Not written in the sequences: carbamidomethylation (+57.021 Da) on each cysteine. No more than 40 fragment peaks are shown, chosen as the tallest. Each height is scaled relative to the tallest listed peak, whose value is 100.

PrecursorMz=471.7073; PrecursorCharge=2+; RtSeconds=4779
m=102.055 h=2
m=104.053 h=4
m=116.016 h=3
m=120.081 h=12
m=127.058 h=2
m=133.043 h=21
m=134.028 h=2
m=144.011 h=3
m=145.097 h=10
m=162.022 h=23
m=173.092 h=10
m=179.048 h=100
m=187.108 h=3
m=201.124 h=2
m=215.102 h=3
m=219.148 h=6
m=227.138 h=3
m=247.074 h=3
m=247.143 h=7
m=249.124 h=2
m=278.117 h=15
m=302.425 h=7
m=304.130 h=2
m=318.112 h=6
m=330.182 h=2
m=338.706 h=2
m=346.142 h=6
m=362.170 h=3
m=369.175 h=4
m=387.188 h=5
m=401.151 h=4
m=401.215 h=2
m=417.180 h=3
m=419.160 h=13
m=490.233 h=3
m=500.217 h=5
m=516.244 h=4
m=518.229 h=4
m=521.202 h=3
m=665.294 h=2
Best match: TAMDVFVC
Confidence: very high
Calculated mass: 941.3987 Da | Share of listed intensity explained: 78% | Bond coverage: 6 of 7 | Source protein: Vitamin D-binding protein (GC, P02774) | Protein positions: 304-311 | Precursor neutral mass: 941.400 Da | Specificity: one end was not made by the enzyme | Order taken from the database: T1-A2
Labelled peaks: 179.048: y1; 278.117: y2; 173.092: b2; 304.130: b3; 419.160: b4; 518.229: b5; 665.294: b6; 401.151: b4-H2O; 500.217: b5-H2O; 145.097: a2; 490.233: a5; 187.108: DV-CO internal; 215.102: DV internal; 219.148: VF-CO internal; 247.074: MD internal; 247.143: VF internal; 318.112: AMD internal; 346.142: MDV internal; 362.170: DVF internal; 417.180: AMDV internal; 104.053: imm M; 120.081: imm F; 133.043: imm C(cam)

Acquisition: The sample analysed here came from Homo sapiens. Experimental condition: material: synovial fluid; clinical group: knee osteoarthritis. Cleavage enzyme: trypsin. Measured on Q Exactive HF-X (HCD).